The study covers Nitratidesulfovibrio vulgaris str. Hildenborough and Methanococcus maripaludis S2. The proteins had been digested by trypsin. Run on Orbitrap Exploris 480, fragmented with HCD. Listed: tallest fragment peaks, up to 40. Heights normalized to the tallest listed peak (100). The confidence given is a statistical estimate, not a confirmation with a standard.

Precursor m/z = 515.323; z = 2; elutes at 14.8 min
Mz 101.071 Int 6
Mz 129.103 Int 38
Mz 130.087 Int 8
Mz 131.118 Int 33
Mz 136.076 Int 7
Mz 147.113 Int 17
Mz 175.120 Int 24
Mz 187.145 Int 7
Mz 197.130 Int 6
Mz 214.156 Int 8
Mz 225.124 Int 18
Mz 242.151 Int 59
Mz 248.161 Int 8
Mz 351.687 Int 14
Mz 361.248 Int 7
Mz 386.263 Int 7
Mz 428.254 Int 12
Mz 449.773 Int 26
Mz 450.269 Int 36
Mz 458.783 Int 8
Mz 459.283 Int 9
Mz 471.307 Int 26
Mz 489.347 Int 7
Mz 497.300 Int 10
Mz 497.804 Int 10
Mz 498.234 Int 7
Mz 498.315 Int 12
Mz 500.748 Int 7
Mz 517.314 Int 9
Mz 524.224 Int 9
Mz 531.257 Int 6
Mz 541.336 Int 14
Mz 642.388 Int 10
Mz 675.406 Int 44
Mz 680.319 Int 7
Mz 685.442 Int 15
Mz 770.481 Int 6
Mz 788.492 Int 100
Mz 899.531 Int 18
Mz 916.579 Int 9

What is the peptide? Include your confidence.
IQLGEKLTK
How sure: secure

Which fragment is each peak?
y1 (147.113), y2 (248.161), y3 (361.248), y4 (489.347), y6 (675.406), y7 (788.492), y8^2 (458.783), b2 (242.151), y1-H2O (129.103), y1-NH3 (130.087), y7-H2O (770.481), y8-NH3 (899.531), y8-H2O^2 (449.773), y8-NH3^2 (450.269), b2-NH3 (225.124), a2 (214.156), int(LGEK) (428.254), immonium Q (101.071), y8^2 M+1 (459.283)

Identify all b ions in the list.
b2.